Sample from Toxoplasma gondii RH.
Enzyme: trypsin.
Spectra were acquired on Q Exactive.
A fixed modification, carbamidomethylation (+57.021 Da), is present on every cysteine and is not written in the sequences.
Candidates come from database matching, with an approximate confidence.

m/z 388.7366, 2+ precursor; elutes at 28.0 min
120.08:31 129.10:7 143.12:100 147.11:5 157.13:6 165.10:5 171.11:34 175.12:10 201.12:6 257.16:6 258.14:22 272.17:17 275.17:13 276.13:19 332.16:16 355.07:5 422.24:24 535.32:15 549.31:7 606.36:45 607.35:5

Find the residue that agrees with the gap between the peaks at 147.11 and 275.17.
Observed 128.06, residue mass 128.06, matched to glutamine (Q).

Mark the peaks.
y1 (147.11) | y2 (275.17) | y3 (422.24) | y4 (535.32) | y5 (606.36) | b2 (171.11) | y1-18 (129.10) | y2-18 (257.16) | y2-17 (258.14) | a2 (143.12) | internal FQ (276.13) | F immonium (120.08)

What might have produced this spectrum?
AVALFQK (near certain, 99%)